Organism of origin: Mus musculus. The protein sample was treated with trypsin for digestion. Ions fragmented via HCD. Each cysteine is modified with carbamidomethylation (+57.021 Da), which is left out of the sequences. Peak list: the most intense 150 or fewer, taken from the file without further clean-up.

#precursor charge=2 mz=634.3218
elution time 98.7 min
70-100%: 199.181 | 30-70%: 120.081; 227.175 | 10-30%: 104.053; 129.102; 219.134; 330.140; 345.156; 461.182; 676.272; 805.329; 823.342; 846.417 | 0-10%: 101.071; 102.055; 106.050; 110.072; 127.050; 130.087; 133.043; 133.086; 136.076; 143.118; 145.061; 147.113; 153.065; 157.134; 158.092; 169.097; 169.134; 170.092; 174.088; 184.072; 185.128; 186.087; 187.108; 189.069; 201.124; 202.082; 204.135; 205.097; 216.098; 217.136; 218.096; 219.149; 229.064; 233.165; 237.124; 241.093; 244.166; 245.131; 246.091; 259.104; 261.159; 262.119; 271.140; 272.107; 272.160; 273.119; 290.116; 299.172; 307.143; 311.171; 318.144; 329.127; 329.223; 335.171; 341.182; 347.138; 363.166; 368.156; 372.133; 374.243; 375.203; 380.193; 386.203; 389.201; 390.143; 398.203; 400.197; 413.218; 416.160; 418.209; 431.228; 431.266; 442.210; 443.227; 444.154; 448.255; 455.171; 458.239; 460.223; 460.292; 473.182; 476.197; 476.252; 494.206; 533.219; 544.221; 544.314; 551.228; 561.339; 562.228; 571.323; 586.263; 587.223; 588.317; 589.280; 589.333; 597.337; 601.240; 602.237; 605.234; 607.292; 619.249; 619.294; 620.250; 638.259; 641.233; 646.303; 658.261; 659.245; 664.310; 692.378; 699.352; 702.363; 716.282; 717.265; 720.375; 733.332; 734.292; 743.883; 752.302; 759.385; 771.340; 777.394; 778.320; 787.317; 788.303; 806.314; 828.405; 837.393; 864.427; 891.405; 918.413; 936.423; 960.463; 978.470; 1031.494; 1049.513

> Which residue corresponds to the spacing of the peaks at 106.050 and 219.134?
A difference of 113.084 is observed; it matches leucine or isoleucine (L/I), residue mass 113.084.

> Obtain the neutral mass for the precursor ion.
M = (m/z − 1.00728) × 2 = 1266.629 Da.

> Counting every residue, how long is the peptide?
13 residues long.

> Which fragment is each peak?
y1+ at 106.050 | y2+ at 219.134 | b2+ at 227.175 | b3+ at 374.243 | b4+ at 431.266 | b6+ at 589.333 | b7+ at 720.375 | b8+ at 777.394 | b9+ at 864.427 | b10+ at 978.470 | b11+ at 1049.513 | y2-H2O+ at 201.124 | y3-H2O+ at 272.160 | y4-H2O+ at 386.203 | b6-H2O+ at 571.323 | b7-H2O+ at 702.363 | b8-H2O+ at 759.385 | b9-H2O+ at 846.417 | b10-H2O+ at 960.463 | b11-H2O+ at 1031.494 | a2+ at 199.181 | a6+ at 561.339 | a7+ at 692.378 | int GS-H2O at 127.050 | int GS at 145.061 | int AL-CO at 157.134 | int NA-CO at 158.092 | int SN-CO at 174.088 | int SN-H2O at 184.072 | int AL at 185.128 | int NA at 186.087 | int MG at 189.069 | int SN at 202.082 | int FG at 205.097 | int GGT at 216.098 | int IF-CO at 233.165 | int GSN-H2O at 241.093 | int GSN at 259.104 | int IF at 261.159 | int FGG at 262.119 | int GTM-H2O at 272.107 | int SNA at 273.119 | int GTM at 290.116 | int NAL at 299.172 | int GSNA at 330.140 | int GGTM at 347.138 | int FGGT at 363.166 | int IFGG at 375.203 | int MGSN at 390.143 | imm. M at 104.053 | imm. F at 120.081

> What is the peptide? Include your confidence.
LIFGGTMGSNALS
Match confidence: 0.99

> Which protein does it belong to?
Keratin, type II cytoskeletal 7 (Krt7, Q9DCV7), residues 420 to 432.

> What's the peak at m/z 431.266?
m/z 431.266 is assigned as b4+, that is, the first 4 residues (LIFG), charge 1+.

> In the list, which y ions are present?
y1 and y2.

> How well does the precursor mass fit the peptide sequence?
The error is +1.0 ppm, given a calculated m/z of 634.3212.